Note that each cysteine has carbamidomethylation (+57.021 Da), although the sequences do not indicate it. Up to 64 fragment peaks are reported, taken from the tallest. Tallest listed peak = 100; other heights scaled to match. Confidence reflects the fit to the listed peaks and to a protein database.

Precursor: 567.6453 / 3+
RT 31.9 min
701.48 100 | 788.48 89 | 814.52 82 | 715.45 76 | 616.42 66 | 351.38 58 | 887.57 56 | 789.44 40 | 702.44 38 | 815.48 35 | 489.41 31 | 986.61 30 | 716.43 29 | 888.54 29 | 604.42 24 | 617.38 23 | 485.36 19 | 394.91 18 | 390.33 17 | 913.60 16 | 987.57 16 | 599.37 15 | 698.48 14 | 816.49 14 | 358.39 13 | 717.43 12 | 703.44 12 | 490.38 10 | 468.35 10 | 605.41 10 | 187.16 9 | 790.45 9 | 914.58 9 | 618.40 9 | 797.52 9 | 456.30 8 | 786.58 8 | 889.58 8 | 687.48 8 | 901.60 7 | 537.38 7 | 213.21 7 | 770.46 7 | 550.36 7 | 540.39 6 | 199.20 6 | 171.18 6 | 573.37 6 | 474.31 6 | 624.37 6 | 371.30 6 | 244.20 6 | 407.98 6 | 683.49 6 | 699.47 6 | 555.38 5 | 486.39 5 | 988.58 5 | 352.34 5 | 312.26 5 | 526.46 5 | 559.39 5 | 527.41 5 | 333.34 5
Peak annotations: 333.34 is y3 +SVK | 390.33 is y4 +G | 489.41 is y5 +V | 604.42 is y6 +D | 701.48 is y7 +P | 351.38 is y7++ | 788.48 is y8 +S | 394.91 is y8++ | 887.57 is y9 +V | 986.61 is y10 +V | 371.30 is b3 +KLE | 485.36 is b4 +N | 616.42 is b5 +M | 715.45 is b6 +V | 358.39 is b6++ | 814.52 is b7 +V | 407.98 is b7++ | 913.60 is b8 +V | 683.49 is y7-H2O | 770.46 is y8-H2O | 468.35 is b4-NH3 | 599.37 is b5-NH3 | 698.48 is b6-NH3 | 797.52 is b7-NH3 | 540.39 is b10-H2O++ | 687.48 is a6 | 786.58 is a7 | 486.39 is b4 isotope | 490.38 is y5 isotope | 605.41 is y6 isotope | 617.38 is b5 isotope | 699.47 is b6-NH3 isotope | 702.44 is y7 isotope | 716.43 is b6 isotope | 789.44 is y8 isotope | 815.48 is b7 isotope | 888.54 is y9 isotope | 914.58 is b8 isotope | 987.57 is y10 isotope
Best candidate: KLENMVVVSPDVGSVK (secure, 99%)
Mass error: -2.2 ppm
Explained intensity: 85%
Cleavages seen: 11 of 15
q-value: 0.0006
Neutral mass: 1699.914 Da

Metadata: The sample: organism: enrichment culture (Acetobacterium wieringae and Comamonas sp.); material: cells; medium: H2/bicarbonate minimal medium; treatment: isoprene; time: 10 days. Digestion of the proteins employed trypsin. Fragmentation by HCD; spectra measured on Orbitrap Fusion Lumos. Low-resolution MS/MS; allow 0.5 m/z on fragment masses.